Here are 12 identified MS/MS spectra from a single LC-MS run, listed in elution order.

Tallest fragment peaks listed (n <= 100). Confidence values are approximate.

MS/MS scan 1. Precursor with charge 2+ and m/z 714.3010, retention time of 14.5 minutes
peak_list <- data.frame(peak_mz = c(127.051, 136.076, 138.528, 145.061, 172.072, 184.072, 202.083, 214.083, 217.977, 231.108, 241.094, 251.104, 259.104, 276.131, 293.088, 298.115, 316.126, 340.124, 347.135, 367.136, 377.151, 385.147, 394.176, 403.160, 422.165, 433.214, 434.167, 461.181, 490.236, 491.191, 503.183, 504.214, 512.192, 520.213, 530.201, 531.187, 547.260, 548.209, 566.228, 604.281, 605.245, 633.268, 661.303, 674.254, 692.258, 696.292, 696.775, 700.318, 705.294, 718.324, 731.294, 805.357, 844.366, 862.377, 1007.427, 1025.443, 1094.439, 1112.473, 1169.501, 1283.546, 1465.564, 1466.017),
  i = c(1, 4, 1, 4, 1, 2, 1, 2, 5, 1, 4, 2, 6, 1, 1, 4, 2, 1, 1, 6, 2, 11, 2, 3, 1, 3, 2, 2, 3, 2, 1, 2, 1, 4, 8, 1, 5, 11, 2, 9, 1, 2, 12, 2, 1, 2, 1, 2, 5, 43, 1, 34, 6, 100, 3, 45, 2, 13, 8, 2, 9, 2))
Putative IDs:
1. GSGGGSYGSGGGGGGGRGS	99%
Modifications: none | Intensity explained: 86% | Neutral mass: 1426.587 Da
Fragment assignments: 127.051 b2-18 | 136.076 Imm-Y | 145.061 b2 | 172.072 internal GGG | 184.072 b3-18 | 202.083 b3 | 231.108 a4 | 241.094 b4-18 | 251.104 internal SY | 259.104 b4 | 298.115 b5-18 | 316.126 b5 | 385.147 b6-18 | 394.176 y11-18^2+ | 403.160 b6 | 433.214 y5 | 490.236 y6 | 504.214 y13-18^2+ | 547.260 y7 | 548.209 b7-18 | 566.228 b7 | 604.281 y8 | 605.245 y16-17^2+ | 633.268 b17^2+ | 661.303 y9 | 692.258 b9-18 | 700.318 y10-18 | 705.294 p-18^2+ | 718.324 y10 | 805.357 y11 | 844.366 y12-18 | 862.377 y12 | 1007.427 y13-18 | 1025.443 y13 | 1112.473 y14 | 1169.501 y15 | 1283.546 y17

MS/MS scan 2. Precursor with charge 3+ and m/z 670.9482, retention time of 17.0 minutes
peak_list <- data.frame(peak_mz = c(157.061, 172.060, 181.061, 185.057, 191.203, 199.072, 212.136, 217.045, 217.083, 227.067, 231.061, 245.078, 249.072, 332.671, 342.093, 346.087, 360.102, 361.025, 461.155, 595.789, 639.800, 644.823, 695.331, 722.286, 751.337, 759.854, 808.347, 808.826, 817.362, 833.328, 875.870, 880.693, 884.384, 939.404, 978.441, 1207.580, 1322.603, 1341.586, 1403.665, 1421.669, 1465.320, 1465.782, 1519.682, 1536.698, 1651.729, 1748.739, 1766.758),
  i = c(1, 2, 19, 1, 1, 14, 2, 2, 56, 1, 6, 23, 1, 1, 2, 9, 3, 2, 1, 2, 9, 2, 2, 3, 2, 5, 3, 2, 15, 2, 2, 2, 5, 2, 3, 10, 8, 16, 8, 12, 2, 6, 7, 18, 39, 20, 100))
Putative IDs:
1. DEDDDVDTKKQKTDEDD	99%
Modifications: none | Intensity explained: 80% | Neutral mass: 2009.823 Da
Fragment assignments: 217.083 a2 | 227.067 b2-18 | 231.061 y2-18 | 245.078 b2 | 249.072 y2 | 342.093 b3-18 | 346.087 internal DDD | 360.102 b3 | 461.155 internal TDED | 595.789 y10-17^2+ | 722.286 y6 | 751.337 b13-17^2+ | 759.854 b13^2+ | 808.347 b14-18^2+ | 817.362 b14^2+ | 833.328 y7-17 | 939.404 b16^2+ | 978.441 y8 | 1207.580 y10 | 1322.603 y11 | 1403.665 y12-18 | 1421.669 y12 | 1519.682 y13-17 | 1536.698 y13 | 1651.729 y14 | 1748.739 y15-18 | 1766.758 y15

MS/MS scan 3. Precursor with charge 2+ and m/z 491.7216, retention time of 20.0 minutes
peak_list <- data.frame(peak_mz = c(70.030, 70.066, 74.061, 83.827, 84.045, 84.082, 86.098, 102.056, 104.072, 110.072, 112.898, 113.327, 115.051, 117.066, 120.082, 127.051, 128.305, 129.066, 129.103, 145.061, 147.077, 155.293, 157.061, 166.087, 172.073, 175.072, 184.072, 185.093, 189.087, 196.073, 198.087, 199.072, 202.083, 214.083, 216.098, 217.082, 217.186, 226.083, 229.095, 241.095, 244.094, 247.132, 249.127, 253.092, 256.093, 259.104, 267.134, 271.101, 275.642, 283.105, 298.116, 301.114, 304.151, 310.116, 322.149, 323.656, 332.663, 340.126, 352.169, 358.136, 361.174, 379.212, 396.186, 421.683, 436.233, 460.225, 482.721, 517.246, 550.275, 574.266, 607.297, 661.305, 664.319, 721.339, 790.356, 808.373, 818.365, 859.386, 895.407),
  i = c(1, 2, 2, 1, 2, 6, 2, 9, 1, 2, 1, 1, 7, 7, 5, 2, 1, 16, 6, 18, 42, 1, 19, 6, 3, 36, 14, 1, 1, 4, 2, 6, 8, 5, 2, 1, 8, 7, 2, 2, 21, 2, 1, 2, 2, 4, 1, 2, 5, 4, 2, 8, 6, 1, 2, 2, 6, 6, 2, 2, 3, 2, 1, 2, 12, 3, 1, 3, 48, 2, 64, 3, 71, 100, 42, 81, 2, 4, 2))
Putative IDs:
1. SSSGGGGGGGRF	98%
Modifications: none | Intensity explained: 82% | Neutral mass: 981.429 Da
Fragment assignments: 115.051 internal GG | 117.066 internal SG-28 | 120.082 Imm-F | 127.051 internal SG-18 | 145.061 internal SG | 147.077 a2 | 157.061 b2-18 | 166.087 y1 | 172.073 internal GGG | 175.072 b2 | 184.072 internal SGG-18 | 202.083 internal SGG | 229.095 internal GGGG | 244.094 b3-18 | 259.104 internal SGGG | 275.642 y6^2+ | 301.114 b4-18 | 304.151 y7^2+ | 332.663 y8^2+ | 358.136 b5-18 | 361.174 y9^2+ | 379.212 y3 | 436.233 y4 | 482.721 p-18^2+ | 550.275 y6 | 607.297 y7 | 664.319 y8 | 721.339 y9 | 790.356 y10-18 | 808.373 y10 | 895.407 y11

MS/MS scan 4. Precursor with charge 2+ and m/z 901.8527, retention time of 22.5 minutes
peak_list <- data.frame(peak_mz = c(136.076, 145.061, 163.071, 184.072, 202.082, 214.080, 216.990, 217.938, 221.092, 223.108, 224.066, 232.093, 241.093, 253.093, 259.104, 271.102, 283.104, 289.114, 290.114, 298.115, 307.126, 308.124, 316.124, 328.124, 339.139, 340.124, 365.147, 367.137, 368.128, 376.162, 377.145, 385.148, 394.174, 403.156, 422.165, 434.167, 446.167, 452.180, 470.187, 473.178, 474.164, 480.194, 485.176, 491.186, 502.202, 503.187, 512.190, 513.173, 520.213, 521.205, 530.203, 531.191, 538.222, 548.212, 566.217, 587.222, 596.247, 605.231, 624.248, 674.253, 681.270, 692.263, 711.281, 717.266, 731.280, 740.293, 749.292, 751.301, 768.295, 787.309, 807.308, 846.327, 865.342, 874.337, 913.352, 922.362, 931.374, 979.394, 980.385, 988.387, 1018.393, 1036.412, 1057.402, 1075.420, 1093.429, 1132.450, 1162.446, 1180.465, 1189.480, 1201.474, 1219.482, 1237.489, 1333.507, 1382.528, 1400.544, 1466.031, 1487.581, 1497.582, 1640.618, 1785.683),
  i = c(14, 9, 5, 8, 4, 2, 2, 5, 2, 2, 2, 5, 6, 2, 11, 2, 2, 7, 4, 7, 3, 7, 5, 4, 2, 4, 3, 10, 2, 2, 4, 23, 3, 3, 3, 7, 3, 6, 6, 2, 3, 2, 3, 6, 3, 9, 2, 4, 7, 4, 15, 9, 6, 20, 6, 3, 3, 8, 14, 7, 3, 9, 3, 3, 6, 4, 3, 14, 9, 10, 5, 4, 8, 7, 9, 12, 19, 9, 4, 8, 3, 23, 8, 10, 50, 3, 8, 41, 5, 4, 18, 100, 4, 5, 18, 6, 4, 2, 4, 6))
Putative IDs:
1. GSGGGSYGSGGGGGGHGSYGSGS	99%
Modifications: none | Intensity explained: 66% | Neutral mass: 1801.691 Da
Fragment assignments: 136.076 Imm-Y | 145.061 b2 | 163.071 y2 | 184.072 b3-18 | 202.082 b3 | 221.092 internal YG | 232.093 y3-18 | 241.093 b4-18 | 259.104 b4 | 289.114 y4-18 | 290.114 internal GSY-18 | 298.115 b5-18 | 307.126 y4 | 308.124 internal GSY | 316.124 b5 | 339.139 internal GHGS | 365.147 internal GGSY | 385.148 b6-18 | 403.156 b6 | 452.180 y5-18 | 470.187 y5 | 538.222 y14-18^2+ | 548.212 b7-18 | 566.217 b7 | 605.231 b8-18 | 692.263 b9-18 | 749.292 b10-18 | 751.301 y8 | 768.295 b20-18^2+ | 865.342 y10 | 922.362 y11 | 979.394 y12 | 1018.393 y13-18 | 1036.412 y13 | 1075.420 y14-18 | 1093.429 y14 | 1162.446 y15-18 | 1180.465 y15 | 1189.480 b16 | 1219.482 y16-18 | 1237.489 y16 | 1333.507 b18 | 1382.528 y17-18 | 1400.544 y17 | 1487.581 y18 | 1640.618 b21

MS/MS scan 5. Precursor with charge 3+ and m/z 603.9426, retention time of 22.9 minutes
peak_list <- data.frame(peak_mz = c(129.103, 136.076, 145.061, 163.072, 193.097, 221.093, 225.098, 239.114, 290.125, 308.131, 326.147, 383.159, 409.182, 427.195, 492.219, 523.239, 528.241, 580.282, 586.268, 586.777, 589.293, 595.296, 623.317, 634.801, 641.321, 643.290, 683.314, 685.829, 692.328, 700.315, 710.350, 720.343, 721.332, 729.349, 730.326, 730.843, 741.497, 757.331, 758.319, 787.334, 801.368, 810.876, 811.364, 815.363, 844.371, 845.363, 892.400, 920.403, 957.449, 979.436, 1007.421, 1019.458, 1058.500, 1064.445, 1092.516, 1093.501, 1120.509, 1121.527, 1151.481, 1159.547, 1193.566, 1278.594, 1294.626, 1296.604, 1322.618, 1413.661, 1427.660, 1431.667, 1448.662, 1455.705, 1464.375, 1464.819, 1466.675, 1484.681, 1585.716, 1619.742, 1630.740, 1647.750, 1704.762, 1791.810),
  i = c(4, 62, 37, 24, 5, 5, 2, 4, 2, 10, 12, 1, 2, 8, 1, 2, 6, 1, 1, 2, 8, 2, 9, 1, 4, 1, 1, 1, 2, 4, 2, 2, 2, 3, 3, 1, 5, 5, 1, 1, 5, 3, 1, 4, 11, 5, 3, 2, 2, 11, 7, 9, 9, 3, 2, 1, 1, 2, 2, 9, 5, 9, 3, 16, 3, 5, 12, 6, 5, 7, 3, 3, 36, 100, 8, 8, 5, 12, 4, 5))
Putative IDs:
1. TSHTTISGGGSRGGGGGGYGS	98%
Modifications: none | Intensity explained: 69% | Neutral mass: 1808.806 Da
Fragment assignments: 136.076 Imm-Y | 145.061 y2-18 | 163.072 y2 | 193.097 internal GY-28 | 221.093 internal GY | 225.098 internal SH | 239.114 internal HT | 308.131 b3-18 | 326.147 b3 | 383.159 y4 | 409.182 b4-18 | 427.195 b4 | 528.241 b5 | 623.317 b6-18 | 641.321 b6 | 683.314 y17-18^2+ | 685.829 b16^2+ | 692.328 y17^2+ | 710.350 b7-18 | 811.364 y19^2+ | 815.363 b19-18^2+ | 844.371 b20-17^2+ | 1007.421 y13-18 | 1064.445 y14-18 | 1151.481 y15-18 | 1296.604 b15-17 | 1427.660 b17 | 1466.675 b18-18 | 1484.681 b18 | 1630.740 b19-17 | 1647.750 b19 | 1704.762 b20

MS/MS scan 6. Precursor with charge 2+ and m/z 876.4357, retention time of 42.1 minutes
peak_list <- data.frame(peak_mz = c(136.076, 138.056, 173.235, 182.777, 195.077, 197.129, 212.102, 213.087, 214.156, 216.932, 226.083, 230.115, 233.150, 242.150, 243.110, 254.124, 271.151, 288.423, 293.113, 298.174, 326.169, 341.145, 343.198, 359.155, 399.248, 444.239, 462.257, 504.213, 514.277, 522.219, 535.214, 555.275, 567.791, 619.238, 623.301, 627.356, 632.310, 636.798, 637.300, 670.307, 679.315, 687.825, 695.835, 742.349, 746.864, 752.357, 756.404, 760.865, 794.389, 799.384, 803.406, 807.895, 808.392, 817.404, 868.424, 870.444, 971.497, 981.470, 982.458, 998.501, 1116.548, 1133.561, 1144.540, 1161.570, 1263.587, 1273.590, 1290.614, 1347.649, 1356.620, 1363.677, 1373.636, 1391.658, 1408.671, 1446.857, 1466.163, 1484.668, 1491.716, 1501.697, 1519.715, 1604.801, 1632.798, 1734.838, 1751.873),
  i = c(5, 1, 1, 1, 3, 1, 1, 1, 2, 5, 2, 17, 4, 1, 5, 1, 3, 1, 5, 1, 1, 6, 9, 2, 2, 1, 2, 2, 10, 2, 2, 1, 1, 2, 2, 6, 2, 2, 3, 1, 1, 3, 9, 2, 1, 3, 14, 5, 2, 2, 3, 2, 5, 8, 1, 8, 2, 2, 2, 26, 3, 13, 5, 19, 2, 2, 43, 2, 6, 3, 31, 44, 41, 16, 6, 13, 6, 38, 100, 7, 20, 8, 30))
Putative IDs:
1. NRKDIENQYETQIT	99%
Modifications: none | Intensity explained: 69% | Neutral mass: 1750.857 Da
Fragment assignments: 136.076 Imm-Y | 212.102 internal TQ-18 | 214.156 internal QI-28 | 230.115 internal TQ | 233.150 y2 | 242.150 internal QI | 243.110 internal NQ | 254.124 b2-17 | 271.151 b2 | 293.113 internal YE | 341.145 internal ETQ-18 | 343.198 y3-18 | 359.155 internal ETQ | 399.248 b3 | 462.257 y4 | 514.277 b4 | 522.219 internal QYET | 535.214 internal ENQY | 627.356 b5 | 636.798 b10-18^2+ | 637.300 b10-17^2+ | 687.825 b11-17^2+ | 756.404 b6 | 807.895 b13-18^2+ | 808.392 b13-17^2+ | 870.444 b7 | 981.470 b8-17 | 998.501 b8 | 1144.540 b9-17 | 1161.570 b9 | 1273.590 b10-17 | 1290.614 b10 | 1373.636 b11-18 | 1391.658 b11 | 1491.716 a12 | 1501.697 b12-18 | 1519.715 b12 | 1604.801 a13 | 1632.798 b13

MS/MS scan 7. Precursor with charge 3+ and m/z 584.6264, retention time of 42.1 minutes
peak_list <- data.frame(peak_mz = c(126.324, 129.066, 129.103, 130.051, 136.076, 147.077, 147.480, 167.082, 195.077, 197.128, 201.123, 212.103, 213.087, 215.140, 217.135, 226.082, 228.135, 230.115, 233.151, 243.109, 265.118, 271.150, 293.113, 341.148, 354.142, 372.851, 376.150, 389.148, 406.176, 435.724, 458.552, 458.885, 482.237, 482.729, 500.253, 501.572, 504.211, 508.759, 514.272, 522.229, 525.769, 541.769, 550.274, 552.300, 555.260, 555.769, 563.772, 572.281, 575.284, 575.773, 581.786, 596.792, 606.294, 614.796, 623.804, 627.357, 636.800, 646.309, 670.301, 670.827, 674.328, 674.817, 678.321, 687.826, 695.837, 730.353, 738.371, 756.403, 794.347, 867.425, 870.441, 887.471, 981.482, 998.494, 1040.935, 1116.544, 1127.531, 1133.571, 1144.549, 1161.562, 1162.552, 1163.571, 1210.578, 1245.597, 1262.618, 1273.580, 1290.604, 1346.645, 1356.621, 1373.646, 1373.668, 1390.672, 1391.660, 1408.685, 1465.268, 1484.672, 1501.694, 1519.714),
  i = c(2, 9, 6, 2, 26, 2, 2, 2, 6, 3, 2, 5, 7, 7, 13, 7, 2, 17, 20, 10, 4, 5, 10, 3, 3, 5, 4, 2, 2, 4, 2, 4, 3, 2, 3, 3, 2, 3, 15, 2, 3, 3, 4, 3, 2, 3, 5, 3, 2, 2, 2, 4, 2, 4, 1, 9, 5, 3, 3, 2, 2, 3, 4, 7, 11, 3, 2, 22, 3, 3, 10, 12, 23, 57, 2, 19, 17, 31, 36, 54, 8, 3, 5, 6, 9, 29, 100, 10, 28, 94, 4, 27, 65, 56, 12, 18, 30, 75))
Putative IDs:
1. NRKDIENQYETQIT	98%
Modifications: none | Intensity explained: 62% | Neutral mass: 1750.857 Da
Fragment assignments: 136.076 Imm-Y | 212.103 internal TQ-18 | 215.140 y2-18 | 230.115 internal TQ | 233.151 y2 | 243.109 internal NQ | 265.118 internal YE-28 | 271.150 b2 | 293.113 internal YE | 435.724 b7^2+ | 514.272 b4 | 572.281 b9-18^2+ | 627.357 b5 | 636.800 b10-18^2+ | 756.403 b6 | 870.441 b7 | 981.482 b8-17 | 998.494 b8 | 1133.571 a9 | 1161.562 b9 | 1262.618 a10 | 1273.580 b10-17 | 1290.604 b10 | 1373.646 b11-18 | 1391.660 b11 | 1501.694 b12-18 | 1519.714 b12

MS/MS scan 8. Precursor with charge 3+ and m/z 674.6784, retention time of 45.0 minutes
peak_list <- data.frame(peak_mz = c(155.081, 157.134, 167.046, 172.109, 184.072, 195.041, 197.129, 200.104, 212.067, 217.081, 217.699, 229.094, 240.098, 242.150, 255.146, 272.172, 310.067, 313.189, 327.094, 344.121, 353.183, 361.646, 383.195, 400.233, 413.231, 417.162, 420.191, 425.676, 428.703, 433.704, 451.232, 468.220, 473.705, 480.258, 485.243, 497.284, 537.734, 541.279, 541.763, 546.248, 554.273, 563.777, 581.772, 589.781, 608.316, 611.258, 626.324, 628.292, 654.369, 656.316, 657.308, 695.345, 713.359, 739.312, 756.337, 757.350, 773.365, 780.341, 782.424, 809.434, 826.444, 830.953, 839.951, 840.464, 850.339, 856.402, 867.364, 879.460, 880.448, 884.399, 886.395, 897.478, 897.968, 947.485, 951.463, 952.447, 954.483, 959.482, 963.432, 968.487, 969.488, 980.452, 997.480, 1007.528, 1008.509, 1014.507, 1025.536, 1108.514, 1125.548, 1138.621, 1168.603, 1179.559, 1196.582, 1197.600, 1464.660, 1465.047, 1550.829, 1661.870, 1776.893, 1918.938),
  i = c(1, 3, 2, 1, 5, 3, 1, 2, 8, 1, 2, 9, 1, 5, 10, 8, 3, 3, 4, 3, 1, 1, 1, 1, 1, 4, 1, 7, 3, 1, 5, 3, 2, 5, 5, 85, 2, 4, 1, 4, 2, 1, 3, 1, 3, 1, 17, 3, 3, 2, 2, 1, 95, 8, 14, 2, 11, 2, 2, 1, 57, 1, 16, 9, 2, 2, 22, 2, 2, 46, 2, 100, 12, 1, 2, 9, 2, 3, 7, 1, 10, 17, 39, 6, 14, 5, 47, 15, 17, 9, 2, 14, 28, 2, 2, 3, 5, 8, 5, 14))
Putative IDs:
1. NNDQRQQLQALSEPQPR	99%
Modifications: none | Intensity explained: 82% | Neutral mass: 2021.013 Da
Fragment assignments: 172.109 internal QA-28 | 200.104 internal QA | 212.067 b2-17 | 217.081 internal SE | 229.094 b2 | 242.150 internal QL | 255.146 y2-17 | 272.172 y2 | 313.189 internal LQA | 327.094 b3-17 | 344.121 b3 | 400.233 y3 | 433.704 b7-18^2+ | 480.258 y4-17 | 497.284 y4 | 554.273 b9-18^2+ | 589.781 b10-18^2+ | 608.316 y5-18 | 611.258 b5-17 | 626.324 y5 | 628.292 b5 | 695.345 y6-18 | 713.359 y6 | 739.312 b6-17 | 756.337 b6 | 826.444 y7 | 830.953 y14-18^2+ | 839.951 y14^2+ | 856.402 a7 | 867.364 b7-17 | 879.460 y8-18 | 880.448 y8-17 | 884.399 b7 | 897.478 y8 | 954.483 y16^2+ | 969.488 a8 | 980.452 b8-17 | 997.480 b8 | 1007.528 y9-18 | 1008.509 y9-17 | 1025.536 y9 | 1108.514 b9-17 | 1125.548 b9 | 1138.621 y10 | 1179.559 b10-17 | 1196.582 b10 | 1550.829 y13 | 1661.870 y14-17 | 1776.893 y15-17

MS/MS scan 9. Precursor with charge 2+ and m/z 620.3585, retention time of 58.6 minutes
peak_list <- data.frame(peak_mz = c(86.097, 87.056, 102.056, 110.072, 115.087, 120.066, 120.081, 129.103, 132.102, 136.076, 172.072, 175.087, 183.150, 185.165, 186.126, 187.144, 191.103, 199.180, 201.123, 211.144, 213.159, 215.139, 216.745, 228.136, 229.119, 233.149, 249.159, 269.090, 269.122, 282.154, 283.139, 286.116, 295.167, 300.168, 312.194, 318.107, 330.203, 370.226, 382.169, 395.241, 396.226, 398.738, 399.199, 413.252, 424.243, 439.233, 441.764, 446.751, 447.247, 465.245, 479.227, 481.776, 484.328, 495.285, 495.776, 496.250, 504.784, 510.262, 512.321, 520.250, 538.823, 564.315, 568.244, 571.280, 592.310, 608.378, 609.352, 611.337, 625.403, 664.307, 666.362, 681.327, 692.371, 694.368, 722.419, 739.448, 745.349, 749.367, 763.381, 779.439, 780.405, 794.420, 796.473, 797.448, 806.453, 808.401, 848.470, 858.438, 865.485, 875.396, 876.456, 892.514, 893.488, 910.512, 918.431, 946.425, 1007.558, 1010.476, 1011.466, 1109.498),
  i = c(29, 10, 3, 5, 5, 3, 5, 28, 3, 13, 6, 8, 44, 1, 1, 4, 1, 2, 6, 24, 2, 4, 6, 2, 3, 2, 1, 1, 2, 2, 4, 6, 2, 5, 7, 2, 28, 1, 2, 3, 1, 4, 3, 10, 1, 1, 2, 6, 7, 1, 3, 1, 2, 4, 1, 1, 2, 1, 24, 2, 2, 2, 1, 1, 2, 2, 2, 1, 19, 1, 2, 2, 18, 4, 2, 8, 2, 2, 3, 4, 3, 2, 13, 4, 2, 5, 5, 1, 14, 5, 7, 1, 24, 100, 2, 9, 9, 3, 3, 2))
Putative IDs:
1. NGKLVINGNPIT	99%
Modifications: none | Intensity explained: 65% | Neutral mass: 1238.702 Da
Fragment assignments: 86.097 Imm-L/I | 87.056 a1 | 102.056 y1-18 | 120.066 y1 | 172.072 b2 | 183.150 internal PI-28 | 185.165 internal LV-28 | 186.126 internal GK | 211.144 internal PI | 213.159 internal LV | 215.139 y2-18 | 228.136 internal IN | 233.149 y2 | 282.154 b3-18 | 283.139 b3-17 | 286.116 internal NGN | 300.168 b3 | 312.194 y3-18 | 330.203 y3 | 370.226 b7^2+ | 395.241 b4-18 | 396.226 b4-17 | 398.738 b8^2+ | 399.199 internal INGN | 413.252 b4 | 446.751 b9-18^2+ | 447.247 b9-17^2+ | 484.328 a5 | 495.776 b10-17^2+ | 512.321 b5 | 608.378 b6-17 | 625.403 b6 | 722.419 b7-17 | 739.448 b7 | 779.439 b8-17 | 796.473 b8 | 893.488 b9-17 | 910.512 b9 | 1007.558 b10

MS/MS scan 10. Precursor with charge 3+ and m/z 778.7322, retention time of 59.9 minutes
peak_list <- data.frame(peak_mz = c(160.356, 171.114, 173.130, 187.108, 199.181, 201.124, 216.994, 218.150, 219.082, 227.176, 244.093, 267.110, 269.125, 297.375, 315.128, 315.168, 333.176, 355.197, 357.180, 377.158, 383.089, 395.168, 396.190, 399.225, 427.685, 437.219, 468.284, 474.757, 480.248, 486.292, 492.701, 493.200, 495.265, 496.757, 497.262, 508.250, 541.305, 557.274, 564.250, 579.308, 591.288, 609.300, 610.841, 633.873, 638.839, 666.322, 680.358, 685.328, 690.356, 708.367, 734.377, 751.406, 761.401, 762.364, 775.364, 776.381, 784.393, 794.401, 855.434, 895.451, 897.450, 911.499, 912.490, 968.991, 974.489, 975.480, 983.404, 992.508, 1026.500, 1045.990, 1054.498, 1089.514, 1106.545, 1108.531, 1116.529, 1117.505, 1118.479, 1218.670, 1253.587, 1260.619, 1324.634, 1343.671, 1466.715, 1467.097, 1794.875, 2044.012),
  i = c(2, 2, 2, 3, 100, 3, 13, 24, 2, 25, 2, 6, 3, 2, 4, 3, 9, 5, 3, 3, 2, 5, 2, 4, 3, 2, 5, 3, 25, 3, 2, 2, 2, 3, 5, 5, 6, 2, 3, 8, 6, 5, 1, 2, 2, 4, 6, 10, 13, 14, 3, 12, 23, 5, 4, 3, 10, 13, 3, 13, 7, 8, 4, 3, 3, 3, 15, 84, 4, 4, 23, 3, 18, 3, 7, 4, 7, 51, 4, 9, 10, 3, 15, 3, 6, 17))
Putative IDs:
1. LIGDAAKNQVAM[Oxidation]NPTNTVFDAK	99%
Modifications: oxidation on M12 | Intensity explained: 58% | Neutral mass: 2333.175 Da
Fragment assignments: 171.114 internal IG | 199.181 a2 | 201.124 y2-17 | 218.150 y2 | 219.082 internal AM[Oxidation] | 227.176 b2 | 244.093 internal GDA | 315.128 internal GDAA | 315.168 y3-18 | 333.176 y3 | 357.180 internal IGDA | 399.225 b4 | 480.248 y4 | 496.757 y9^2+ | 497.262 b10-17^2+ | 541.305 b6 | 579.308 y5 | 680.358 y6 | 776.381 y14^2+ | 794.401 y7 | 895.451 y8 | 897.450 y16^2+ | 911.499 b9 | 974.489 y9-18 | 975.480 y9-17 | 992.508 y9 | 1045.990 y20-17^2+ | 1054.498 y20^2+ | 1089.514 y10-17 | 1106.545 y10 | 1253.587 y11 | 1260.619 y12-64 | 1324.634 y12 | 2044.012 y20-64

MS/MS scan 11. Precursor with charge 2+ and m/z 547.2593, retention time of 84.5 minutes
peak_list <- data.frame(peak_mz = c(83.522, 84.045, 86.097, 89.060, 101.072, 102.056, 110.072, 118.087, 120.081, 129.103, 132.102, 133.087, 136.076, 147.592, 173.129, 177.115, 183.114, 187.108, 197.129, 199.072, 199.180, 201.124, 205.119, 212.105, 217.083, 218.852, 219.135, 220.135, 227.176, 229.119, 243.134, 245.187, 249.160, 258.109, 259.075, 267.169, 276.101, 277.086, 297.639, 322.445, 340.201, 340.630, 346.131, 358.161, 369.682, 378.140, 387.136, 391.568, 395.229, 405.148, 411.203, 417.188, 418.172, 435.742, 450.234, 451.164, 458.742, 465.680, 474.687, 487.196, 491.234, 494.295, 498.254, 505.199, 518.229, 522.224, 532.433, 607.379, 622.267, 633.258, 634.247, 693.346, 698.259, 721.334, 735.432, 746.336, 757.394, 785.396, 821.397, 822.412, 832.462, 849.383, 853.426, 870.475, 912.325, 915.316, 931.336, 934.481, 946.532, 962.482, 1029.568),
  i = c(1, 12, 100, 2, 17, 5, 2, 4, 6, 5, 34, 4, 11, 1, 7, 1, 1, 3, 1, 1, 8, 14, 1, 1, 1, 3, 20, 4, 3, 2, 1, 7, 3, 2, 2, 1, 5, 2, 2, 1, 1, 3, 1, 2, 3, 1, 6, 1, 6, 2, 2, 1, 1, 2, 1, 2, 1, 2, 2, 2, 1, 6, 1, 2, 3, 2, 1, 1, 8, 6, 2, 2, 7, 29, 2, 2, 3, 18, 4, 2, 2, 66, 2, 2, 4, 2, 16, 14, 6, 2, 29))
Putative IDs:
1. DLEM[Oxidation]QIESL	95%
Modifications: oxidation on M4 | Intensity explained: 38% | Neutral mass: 1092.504 Da
Fragment assignments: 84.045 Imm-E-18 | 86.097 Imm-L/I | 101.072 Imm-Q | 102.056 Imm-E | 132.102 y1 | 201.124 a2 | 219.135 y2 | 229.119 b2 | 358.161 b3 | 387.136 internal EM[Oxidation]Q-18 | 405.148 internal EM[Oxidation]Q | 505.199 b4 | 518.229 internal LEM[Oxidation]Q | 633.258 b5 | 746.336 b6

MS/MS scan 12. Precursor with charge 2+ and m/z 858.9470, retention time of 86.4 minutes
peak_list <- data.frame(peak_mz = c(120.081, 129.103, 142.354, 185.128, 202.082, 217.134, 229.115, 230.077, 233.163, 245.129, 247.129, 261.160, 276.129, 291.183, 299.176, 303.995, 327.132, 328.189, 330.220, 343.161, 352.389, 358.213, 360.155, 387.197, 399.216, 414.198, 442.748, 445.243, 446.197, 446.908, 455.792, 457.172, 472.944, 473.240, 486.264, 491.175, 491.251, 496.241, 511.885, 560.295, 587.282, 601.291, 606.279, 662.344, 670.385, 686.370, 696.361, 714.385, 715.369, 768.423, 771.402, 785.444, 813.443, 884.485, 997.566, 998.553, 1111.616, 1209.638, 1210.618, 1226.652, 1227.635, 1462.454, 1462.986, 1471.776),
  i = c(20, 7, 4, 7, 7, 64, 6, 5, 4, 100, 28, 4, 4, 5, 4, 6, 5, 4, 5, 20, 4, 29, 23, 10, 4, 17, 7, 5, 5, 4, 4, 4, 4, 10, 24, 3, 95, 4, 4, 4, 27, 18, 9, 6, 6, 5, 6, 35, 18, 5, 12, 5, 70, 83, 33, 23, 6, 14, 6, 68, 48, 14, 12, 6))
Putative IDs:
1. NSGKVDIVAINDPFID	99%
Modifications: none | Intensity explained: 74% | Neutral mass: 1715.879 Da
Fragment assignments: 120.081 Imm-F | 185.128 internal AI | 202.082 b2 | 217.134 internal PF-28 | 229.115 y2-18 | 230.077 internal ND | 233.163 internal FI-28 | 245.129 internal PF | 247.129 y2 | 261.160 internal FI | 327.132 internal NDP | 328.189 internal VDI | 343.161 internal IND | 358.213 internal PFI | 360.155 internal DPF | 387.197 b4 | 414.198 internal AIND | 442.748 b9^2+ | 473.240 y4-18 | 486.264 b5 | 491.251 y4 | 601.291 b6 | 606.279 y5 | 662.344 b13^2+ | 696.361 b7-18 | 714.385 b7 | 813.443 b8 | 884.485 b9 | 997.566 b10 | 1111.616 b11 | 1226.652 b12

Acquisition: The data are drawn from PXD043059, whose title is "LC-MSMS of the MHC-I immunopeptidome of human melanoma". In terms of species, the sample is from Homo sapiens. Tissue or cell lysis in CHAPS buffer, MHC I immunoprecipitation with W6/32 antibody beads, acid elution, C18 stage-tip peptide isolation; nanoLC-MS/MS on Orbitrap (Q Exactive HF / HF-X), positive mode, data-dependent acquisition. Undigested sample; no protease applied.